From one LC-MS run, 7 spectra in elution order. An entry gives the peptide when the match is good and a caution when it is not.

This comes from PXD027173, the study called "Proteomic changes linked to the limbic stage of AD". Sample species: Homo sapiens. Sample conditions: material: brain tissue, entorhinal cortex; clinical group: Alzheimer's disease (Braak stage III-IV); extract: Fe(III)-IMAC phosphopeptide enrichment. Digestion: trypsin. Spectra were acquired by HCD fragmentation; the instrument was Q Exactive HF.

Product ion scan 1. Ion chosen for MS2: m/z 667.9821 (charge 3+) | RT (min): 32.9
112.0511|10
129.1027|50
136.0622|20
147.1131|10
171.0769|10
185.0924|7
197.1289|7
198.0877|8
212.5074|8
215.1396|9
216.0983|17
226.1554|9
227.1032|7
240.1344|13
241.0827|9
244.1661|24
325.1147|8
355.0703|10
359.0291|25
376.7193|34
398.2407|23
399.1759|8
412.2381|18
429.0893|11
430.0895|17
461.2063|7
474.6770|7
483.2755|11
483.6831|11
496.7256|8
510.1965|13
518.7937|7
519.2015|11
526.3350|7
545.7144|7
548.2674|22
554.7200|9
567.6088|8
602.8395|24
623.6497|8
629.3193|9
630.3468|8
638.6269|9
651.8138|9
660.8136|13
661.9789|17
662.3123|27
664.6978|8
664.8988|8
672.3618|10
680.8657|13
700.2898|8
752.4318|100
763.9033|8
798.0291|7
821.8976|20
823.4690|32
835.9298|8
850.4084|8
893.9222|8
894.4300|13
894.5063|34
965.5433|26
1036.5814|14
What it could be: {"QSSGPSSS(ph)PAAAAAPEKPGPK": "75%", "QSSGPSS(ph)SPAAAAAPEKPGPK": "20%"}
Protein match: CAP-Gly domain-containing linker protein 2 (CLIP2, Q9UDT6)
Species: Homo sapiens
Interpreted peaks (first sequence):
m/z 129.1027: y1-H2O+
m/z 147.1131: y1+
m/z 185.0924: PS internal
m/z 198.0877: b2-H2O+
m/z 216.0983: b2+
m/z 226.1554: y2-H2O+
m/z 227.1032: PE internal
m/z 240.1344: PAA internal
m/z 244.1661: y2+
m/z 376.7193: y7++
m/z 398.2407: y4+
m/z 412.2381: y8++
m/z 483.2755: y10++
m/z 518.7937: y11++
m/z 526.3350: y5+
m/z 602.8395: y13++
m/z 661.9789: p-H2O+++
m/z 662.3123: p-NH3+++
m/z 680.8657: y15-H3PO4++
m/z 700.2898: b8-H3PO4+
m/z 752.4318: y7+
m/z 821.8976: y17++
m/z 823.4690: y8+
m/z 850.4084: y18++
m/z 893.9222: y19++
m/z 894.4300: y19++ 13C
m/z 894.5063: y9+
m/z 965.5433: y10+
m/z 1036.5814: y11+

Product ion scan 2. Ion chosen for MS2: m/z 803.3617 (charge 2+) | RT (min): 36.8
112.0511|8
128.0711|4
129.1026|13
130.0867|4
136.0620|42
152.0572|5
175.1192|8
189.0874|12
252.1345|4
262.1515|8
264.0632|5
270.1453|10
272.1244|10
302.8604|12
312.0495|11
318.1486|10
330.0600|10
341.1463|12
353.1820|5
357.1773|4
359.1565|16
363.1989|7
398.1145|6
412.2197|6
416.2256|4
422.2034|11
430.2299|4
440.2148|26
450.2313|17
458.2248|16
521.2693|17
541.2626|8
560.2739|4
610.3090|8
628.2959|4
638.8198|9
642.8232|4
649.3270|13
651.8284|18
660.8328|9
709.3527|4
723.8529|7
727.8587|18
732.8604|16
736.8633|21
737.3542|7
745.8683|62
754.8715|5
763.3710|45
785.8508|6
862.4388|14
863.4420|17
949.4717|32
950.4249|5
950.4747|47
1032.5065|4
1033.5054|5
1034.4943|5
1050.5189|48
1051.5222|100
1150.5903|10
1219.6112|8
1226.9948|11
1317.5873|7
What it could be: {"TST(ph)SVTSVNQASTSR": "55%", "TSTS(ph)VTSVNQASTSR": "40%"}
Protein match: Gamma-aminobutyric acid type B receptor subunit 2 (GABBR2, O75899)
Species: Homo sapiens
Interpreted peaks (first sequence):
m/z 175.1192: y1+
m/z 189.0874: b2+
m/z 262.1515: y2+
m/z 272.1244: b3-H3PO4+
m/z 359.1565: b4-H3PO4+
m/z 363.1989: y3+
m/z 450.2313: y4+
m/z 458.2248: b5-H3PO4+
m/z 521.2693: y5+
m/z 649.3270: y6+
m/z 763.3710: y7+
m/z 862.4388: y8+
m/z 949.4717: y9+
m/z 1032.5065: y10-H2O+
m/z 1033.5054: y10-H2O+ 13C
m/z 1050.5189: y10+

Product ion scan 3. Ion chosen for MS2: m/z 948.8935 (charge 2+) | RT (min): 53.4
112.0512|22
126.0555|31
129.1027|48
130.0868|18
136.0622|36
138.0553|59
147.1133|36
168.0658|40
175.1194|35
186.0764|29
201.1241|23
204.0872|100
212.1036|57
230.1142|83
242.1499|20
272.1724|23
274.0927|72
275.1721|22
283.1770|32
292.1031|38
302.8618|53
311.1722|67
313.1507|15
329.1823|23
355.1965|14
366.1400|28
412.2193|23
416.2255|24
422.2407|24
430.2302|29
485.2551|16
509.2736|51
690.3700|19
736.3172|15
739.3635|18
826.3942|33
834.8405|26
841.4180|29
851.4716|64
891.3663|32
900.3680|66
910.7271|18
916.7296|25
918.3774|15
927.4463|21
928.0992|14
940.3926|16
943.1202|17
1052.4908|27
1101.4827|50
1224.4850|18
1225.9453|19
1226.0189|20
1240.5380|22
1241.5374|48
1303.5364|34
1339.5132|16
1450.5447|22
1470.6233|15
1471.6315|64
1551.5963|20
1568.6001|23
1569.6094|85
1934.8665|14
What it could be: {"GATVTEDS(ph)ETSTESFQK": "95%"}
Explained intensity: 29%
Protein match: Ankyrin-2 (ANK2, Q01484)
Species: Homo sapiens
Interpreted peaks:
m/z 129.1027: y1-H2O+
m/z 130.0868: y1-NH3+
m/z 147.1133: y1+
m/z 212.1036: b3-H2O+
m/z 230.1142: b3+
m/z 275.1721: y2+
m/z 311.1722: b4-H2O+
m/z 329.1823: b4+
m/z 412.2193: b5-H2O+
m/z 422.2407: y3+
m/z 430.2302: b5+
m/z 509.2736: y4+
m/z 739.3635: y6+
m/z 826.3942: y7+
m/z 927.4463: y8+
m/z 1240.5380: y11-H3PO4+
m/z 1470.6233: y13-H3PO4+
m/z 1568.6001: y13+

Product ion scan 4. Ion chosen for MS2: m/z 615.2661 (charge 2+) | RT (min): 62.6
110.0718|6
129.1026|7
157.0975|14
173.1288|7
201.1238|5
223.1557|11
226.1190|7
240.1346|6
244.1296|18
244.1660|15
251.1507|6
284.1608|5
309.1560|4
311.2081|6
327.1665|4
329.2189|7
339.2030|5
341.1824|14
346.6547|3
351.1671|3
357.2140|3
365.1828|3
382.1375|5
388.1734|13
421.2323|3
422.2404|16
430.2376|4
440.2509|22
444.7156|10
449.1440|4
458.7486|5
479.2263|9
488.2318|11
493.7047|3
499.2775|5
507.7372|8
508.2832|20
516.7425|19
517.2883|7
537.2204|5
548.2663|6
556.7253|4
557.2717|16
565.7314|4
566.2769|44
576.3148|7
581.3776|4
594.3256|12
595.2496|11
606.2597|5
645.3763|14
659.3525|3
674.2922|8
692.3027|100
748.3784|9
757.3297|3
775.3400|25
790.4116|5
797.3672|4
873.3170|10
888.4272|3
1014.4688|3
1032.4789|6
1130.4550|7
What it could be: {"VGSLT(ph)PPSS(ph)PK": "85%", "VGSLT(ph)PPS(ph)SPK": "15%"}
Explained intensity: 66%
Protein match: AP2-associated protein kinase 1 (AAK1, Q2M2I8)
Species: Homo sapiens
Interpreted peaks (first sequence):
m/z 129.1026: a2+
m/z 157.0975: b2+
m/z 173.1288: SL-CO internal
m/z 201.1238: SL internal
m/z 226.1190: b3-H2O+
m/z 244.1296: b3+
m/z 244.1660: y2+
m/z 329.2189: a4+
m/z 339.2030: b4-H2O+
m/z 346.6547: y6++
m/z 357.2140: b4+
m/z 382.1375: SLT(ph) internal
m/z 388.1734: y7-H3PO4++
m/z 440.2509: b5-H3PO4+
m/z 444.7156: y8-H3PO4++
m/z 449.1440: PPSS(ph) internal
m/z 488.2318: y9-H3PO4++
m/z 493.7047: y8++
m/z 516.7425: y10-H3PO4++
m/z 537.2204: y9++
m/z 556.7253: y10-H2O++
m/z 565.7314: y10++
m/z 566.2769: p-H3PO4++
m/z 594.3256: y6-H3PO4+
m/z 595.2496: y5+
m/z 606.2597: p-H2O++
m/z 674.2922: y6-H2O+
m/z 692.3027: y6+
m/z 775.3400: y7-H3PO4+
m/z 873.3170: y7+
m/z 888.4272: y8-H3PO4+
m/z 1032.4789: y10-H3PO4+
m/z 1130.4550: y10+

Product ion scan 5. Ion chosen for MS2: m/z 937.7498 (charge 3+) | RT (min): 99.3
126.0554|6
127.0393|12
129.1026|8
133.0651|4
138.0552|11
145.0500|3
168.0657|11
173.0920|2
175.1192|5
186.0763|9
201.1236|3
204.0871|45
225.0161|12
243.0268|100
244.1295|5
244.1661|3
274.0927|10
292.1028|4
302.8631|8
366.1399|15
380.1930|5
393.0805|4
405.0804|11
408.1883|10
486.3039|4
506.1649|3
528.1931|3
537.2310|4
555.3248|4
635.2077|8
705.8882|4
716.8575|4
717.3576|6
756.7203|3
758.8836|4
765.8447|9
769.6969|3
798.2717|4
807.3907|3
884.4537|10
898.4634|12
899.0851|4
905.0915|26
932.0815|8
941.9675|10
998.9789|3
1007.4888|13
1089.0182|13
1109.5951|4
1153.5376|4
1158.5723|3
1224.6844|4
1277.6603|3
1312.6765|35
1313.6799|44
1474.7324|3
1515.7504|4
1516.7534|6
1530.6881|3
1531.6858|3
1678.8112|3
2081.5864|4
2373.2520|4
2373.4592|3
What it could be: {"(pyro)-QNS(ph)LEYMDQNDDRLKPEADTLPR": "90%"}
Explained intensity: 24%
Protein match: Hepatic and glial cell adhesion molecule (HEPACAM, Q14CZ8)
Species: Homo sapiens
Interpreted peaks:
m/z 175.1192: y1+
m/z 393.0805: b3+
m/z 408.1883: b4-H3PO4+
m/z 486.3039: y4+
m/z 506.1649: b4+
m/z 537.2310: b5-H3PO4+
m/z 635.2077: b5+
m/z 705.8882: y12++
m/z 798.2717: b6+
m/z 884.4537: y15++
m/z 898.4634: y8+
m/z 905.0915: p-H3PO4+++
m/z 932.0815: p-NH3+++
m/z 941.9675: y16++
m/z 998.9789: y17-NH3++
m/z 1007.4888: y17++
m/z 1089.0182: y18++
m/z 1153.5376: y19++

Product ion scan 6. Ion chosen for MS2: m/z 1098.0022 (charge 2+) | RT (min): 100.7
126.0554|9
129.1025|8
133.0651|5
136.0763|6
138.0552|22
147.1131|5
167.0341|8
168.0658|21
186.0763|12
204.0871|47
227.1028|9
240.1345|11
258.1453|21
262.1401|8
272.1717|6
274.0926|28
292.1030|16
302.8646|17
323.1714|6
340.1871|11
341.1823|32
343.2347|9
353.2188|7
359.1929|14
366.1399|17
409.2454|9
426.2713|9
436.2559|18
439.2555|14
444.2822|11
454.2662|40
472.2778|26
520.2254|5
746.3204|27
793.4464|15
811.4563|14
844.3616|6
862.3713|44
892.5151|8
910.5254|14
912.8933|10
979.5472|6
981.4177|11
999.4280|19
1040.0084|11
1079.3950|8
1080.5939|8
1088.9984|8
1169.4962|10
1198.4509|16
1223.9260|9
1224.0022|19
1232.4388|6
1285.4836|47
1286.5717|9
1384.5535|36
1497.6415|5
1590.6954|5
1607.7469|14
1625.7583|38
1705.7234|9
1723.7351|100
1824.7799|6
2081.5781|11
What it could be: {"LGSLTPEIVSTPSS(ph)PEEEDK": "80%", "LGSLTPEIVSTPS(ph)SPEEEDK": "20%"}
Protein match: UBX domain-containing protein 2B (UBXN2B, Q14CS0)
Species: Homo sapiens
Interpreted peaks (first sequence):
m/z 129.1025: y1-H2O+
m/z 147.1131: y1+
m/z 227.1028: PE internal
m/z 240.1345: b3-H2O+
m/z 258.1453: b3+
m/z 262.1401: y2+
m/z 340.1871: PEI internal
m/z 353.2188: b4-H2O+
m/z 359.1929: GSLT internal
m/z 439.2555: PEIV internal
m/z 444.2822: a5+
m/z 454.2662: b5-H2O+
m/z 472.2778: b5+
m/z 520.2254: y4+
m/z 746.3204: y6+
m/z 793.4464: b8-H2O+
m/z 811.4563: b8+
m/z 862.3713: y15++
m/z 892.5151: b9-H2O+
m/z 910.5254: b9+
m/z 912.8933: y16++
m/z 979.5472: b10-H2O+
m/z 999.4280: y9-H3PO4+
m/z 1079.3950: y9-H2O+
m/z 1080.5939: b11-H2O+
m/z 1088.9984: p-H2O++
m/z 1198.4509: y10+
m/z 1285.4836: y11+
m/z 1286.5717: y12-H3PO4+
m/z 1384.5535: y12+
m/z 1497.6415: y13+
m/z 1625.7583: y15-H3PO4+
m/z 1705.7234: y15-H2O+
m/z 1723.7351: y15+
m/z 1824.7799: y16+

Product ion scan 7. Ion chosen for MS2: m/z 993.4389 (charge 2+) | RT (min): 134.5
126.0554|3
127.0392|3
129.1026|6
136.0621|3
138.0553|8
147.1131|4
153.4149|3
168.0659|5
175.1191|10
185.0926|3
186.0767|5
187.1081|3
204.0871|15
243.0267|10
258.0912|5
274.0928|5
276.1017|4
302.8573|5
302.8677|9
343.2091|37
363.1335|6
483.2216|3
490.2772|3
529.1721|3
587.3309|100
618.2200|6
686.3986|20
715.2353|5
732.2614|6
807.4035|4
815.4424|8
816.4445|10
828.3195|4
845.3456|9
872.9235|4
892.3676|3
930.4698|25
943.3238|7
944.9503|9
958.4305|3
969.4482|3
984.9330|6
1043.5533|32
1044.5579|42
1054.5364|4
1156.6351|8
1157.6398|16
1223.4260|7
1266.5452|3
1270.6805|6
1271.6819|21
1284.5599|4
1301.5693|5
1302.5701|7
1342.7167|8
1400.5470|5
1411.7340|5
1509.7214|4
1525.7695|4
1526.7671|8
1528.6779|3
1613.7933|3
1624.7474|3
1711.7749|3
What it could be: {"GSMSDS(ph)ANILDEVPFPAR": "98%"}
Explained intensity: 54%
Protein match: Membrane protein MLC1 (MLC1, Q15049)
Species: Homo sapiens
Interpreted peaks:
m/z 175.1191: y1+
m/z 258.0912: b3-H2O+
m/z 276.1017: b3+
m/z 343.2091: y3+
m/z 363.1335: b4+
m/z 490.2772: y4+
m/z 587.3309: y5+
m/z 618.2200: b7-H3PO4+
m/z 686.3986: y6+
m/z 732.2614: b8-H3PO4+
m/z 815.4424: y7+
m/z 845.3456: b9-H3PO4+
m/z 930.4698: y8+
m/z 943.3238: b9+
m/z 958.4305: b10-H3PO4+
m/z 984.9330: p-NH3++
m/z 1043.5533: y9+
m/z 1156.6351: y10+
m/z 1270.6805: y11+
m/z 1301.5693: b13-H3PO4+
m/z 1302.5701: b13-H3PO4+ 13C
m/z 1525.7695: y14-H3PO4+